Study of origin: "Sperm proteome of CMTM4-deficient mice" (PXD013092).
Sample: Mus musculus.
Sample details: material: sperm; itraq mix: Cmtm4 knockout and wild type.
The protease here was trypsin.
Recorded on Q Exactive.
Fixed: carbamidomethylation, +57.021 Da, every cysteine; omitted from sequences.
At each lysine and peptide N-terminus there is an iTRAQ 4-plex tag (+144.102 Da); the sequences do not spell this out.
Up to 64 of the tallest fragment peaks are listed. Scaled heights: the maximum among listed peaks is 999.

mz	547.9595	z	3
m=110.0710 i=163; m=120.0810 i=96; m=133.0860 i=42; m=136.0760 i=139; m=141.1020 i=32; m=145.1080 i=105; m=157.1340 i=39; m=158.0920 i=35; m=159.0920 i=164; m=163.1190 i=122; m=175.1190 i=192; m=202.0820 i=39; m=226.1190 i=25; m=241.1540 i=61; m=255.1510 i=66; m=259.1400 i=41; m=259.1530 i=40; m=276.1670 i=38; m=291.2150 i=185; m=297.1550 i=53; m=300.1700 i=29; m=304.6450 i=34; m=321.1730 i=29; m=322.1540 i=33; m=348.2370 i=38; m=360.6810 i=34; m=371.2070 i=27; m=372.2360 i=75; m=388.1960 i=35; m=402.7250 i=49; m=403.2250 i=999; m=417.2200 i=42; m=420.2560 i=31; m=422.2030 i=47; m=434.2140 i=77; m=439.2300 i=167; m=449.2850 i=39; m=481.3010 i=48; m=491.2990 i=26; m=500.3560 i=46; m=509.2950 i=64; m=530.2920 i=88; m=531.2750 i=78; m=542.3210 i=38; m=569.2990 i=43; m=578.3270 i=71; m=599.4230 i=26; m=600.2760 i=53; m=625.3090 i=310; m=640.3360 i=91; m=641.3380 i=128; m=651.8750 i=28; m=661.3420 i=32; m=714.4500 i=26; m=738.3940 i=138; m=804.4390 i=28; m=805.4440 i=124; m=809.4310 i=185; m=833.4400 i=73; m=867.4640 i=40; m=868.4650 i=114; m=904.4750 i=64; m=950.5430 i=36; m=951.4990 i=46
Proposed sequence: NLHGD(-18.01)GIALWYTR
Confidence: 85%
Runners-up: anything else [15%]
Formula: C73[13C]3H112N21[15N]O19; Monoisotopic mass: 1640.8545 Da; Precursor mass error: +1.3 ppm; Species: Mus musculus; Observed mass: 1640.857 Da
Assigned peaks: 110.0710 is imm(H) | 136.0760 is imm(Y) | 145.1080 is tag ion | 158.0920 is y1-NH3 | 159.0920 is imm(W) | 175.1190 is y1 | 255.1510 is b3 2+ | 259.1400 is y2-NH3 | 259.1530 is b1 | 276.1670 is y2 | 304.6450 is y4-NH3 2+ | 360.6810 is b6 2+ | 371.2070 is int(ALW) | 372.2360 is b2 | 417.2200 is b7 2+ | 422.2030 is y3-NH3 | 439.2300 is y3 | 481.3010 is a3 | 509.2950 is b3 | 625.3090 is y4 | 738.3940 is y5 | 805.4440 is a7 | 809.4310 is y6 | 833.4400 is b7 | 904.4750 is b8